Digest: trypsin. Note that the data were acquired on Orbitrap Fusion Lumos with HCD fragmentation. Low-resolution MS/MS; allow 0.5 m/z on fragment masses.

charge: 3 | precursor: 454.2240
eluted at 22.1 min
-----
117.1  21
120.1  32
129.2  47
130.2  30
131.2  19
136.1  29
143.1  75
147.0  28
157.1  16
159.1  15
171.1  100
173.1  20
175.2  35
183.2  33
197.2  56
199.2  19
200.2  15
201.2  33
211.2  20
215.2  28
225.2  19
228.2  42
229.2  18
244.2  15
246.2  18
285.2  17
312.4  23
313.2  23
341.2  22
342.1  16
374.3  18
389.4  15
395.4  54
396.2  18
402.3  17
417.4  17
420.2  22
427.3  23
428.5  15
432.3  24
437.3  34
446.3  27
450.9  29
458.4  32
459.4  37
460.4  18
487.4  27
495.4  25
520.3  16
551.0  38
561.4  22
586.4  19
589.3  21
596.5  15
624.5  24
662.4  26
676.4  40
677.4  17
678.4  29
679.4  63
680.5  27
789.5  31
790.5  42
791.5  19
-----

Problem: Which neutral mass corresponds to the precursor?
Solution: 1359.650 Da, which is the difference m/z − 1.00728 multiplied by 3.

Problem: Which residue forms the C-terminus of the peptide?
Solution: K = lysine.

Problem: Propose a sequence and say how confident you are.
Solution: ELEAELDEERK - confident

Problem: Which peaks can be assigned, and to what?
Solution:
m/z 147.0: y(1)
m/z 432.3: y(3)
m/z 561.4: y(4)
m/z 676.4: y(5)
m/z 789.5: y(6)
m/z 395.4: y(6)++
m/z 495.4: y(8)++
m/z 129.2: y(1)-H2O
m/z 225.2: b(2)-H2O
m/z 215.2: a(2)
m/z 677.4: y(5) iso1

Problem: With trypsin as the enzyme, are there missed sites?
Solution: Missed cleavages: 1; C-terminal to R10.

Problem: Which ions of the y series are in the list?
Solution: y1, y3, y4, y5, y6 and y8.